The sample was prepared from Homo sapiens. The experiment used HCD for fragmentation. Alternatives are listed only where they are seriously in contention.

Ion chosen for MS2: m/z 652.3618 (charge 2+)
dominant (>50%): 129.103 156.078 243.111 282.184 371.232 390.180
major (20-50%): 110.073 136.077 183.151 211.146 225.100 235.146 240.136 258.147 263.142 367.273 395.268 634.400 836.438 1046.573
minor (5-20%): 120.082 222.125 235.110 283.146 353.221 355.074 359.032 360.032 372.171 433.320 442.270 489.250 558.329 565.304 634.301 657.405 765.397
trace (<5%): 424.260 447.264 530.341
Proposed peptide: EKPLALYVFSH [98%]
Explained intensity: 74%; From protein: Aldehyde dehydrogenase family 3 member A2 (ALDH3A2, P51648); Residues: 356-366; Protein's organism: Homo sapiens; Observed mass: 1302.709 Da; Residues whose order the peaks leave open: E1-K2, P3-L4, L6-Y7
Identified fragments: 156.078 is y1 +H | 243.111 is y2 +S | 390.180 is y3 +F | 489.250 is y4 +V | 765.397 is y6 +LY | 836.438 is y7 +A | 1046.573 is y9 +PL | 258.147 is b2 +EK | 225.100 is y2-H2O | 372.171 is y3-H2O | 634.301 is y5-H2O | 240.136 is b2-H2O | 634.400 is b6-H2O | 183.151 is PL-CO internal | 211.146 is PL internal | 235.110 is FS internal | 235.146 is YV-CO internal | 263.142 is YV internal | 282.184 is PLA internal | 395.268 is PLAL internal | 447.264 is ALYV internal | 558.329 is PLALY internal | 657.405 is PLALYV internal | 110.073 is immonium H | 120.082 is immonium F | 136.077 is immonium Y